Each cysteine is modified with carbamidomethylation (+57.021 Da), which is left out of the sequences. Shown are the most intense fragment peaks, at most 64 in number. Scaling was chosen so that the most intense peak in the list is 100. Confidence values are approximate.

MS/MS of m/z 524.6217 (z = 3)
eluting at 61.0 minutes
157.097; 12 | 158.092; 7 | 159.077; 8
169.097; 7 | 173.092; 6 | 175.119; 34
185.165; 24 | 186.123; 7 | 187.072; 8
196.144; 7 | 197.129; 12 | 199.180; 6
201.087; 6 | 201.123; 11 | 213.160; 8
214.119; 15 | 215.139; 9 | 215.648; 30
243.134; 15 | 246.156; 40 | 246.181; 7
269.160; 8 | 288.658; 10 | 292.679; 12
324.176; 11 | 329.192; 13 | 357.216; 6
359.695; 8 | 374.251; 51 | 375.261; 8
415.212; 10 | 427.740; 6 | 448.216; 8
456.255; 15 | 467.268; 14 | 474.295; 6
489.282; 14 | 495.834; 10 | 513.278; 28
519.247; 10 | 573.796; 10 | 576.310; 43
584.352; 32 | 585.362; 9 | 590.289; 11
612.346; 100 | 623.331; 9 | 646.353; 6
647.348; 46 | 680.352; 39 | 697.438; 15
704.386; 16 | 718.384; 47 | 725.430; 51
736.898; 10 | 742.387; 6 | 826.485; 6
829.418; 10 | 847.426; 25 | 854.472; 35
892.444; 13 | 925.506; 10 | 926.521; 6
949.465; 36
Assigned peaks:
y3 +ARK: 374.251
y4 +D: 489.282
y5 +S: 576.310
y5^2+: 288.658
y6 +A: 647.348
y6^2+: 324.176
y7 +A: 718.384
y7^2+: 359.695
y8 +E: 847.426
b4: 456.255
b5 +G: 513.278
b6 +V: 612.346
b7 +L: 725.430
b8 +E: 854.472
b8^2+: 427.740
b9 +A: 925.506
y8-H2O: 829.418
y8-H2O^2+: 415.212
a6: 584.352
a7: 697.438
int. AS: 159.077
int. EA-CO: 173.092
int. VL-CO: 185.165
int. AD: 187.072
int. EA: 201.087
int. VL: 213.160
int. LE-CO: 215.139
int. LE: 243.134
Top hit: IRADGVLEAASDARK
Reliability: high, 99%
Alternative assignments: none
Molecular formula: C65H114N22O23; Calculated mass: 1570.8427 Da; Error: +0.4 ppm; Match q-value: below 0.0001; Protein match: Gamma-glutamyltranspeptidase, putative (SPO3411, Q5LN01); Neutral mass: 1570.843 Da
Looks chimeric with: VGGMTEVEVK/2 at m/z 524.77, with b2 157.097, b3 214.119, y2 246.181, y4 474.295, y6 704.386, y8 892.444, y9 949.465

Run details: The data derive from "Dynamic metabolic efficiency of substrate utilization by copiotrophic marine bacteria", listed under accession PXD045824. Organisms in this study: Alteromonas macleodii and Ruegeria pomeroyi DSS-3. The sample: strain: DSS-3; material: cells; medium: glucose + acetate. The digestion used trypsin. MS instrument: Orbitrap Fusion.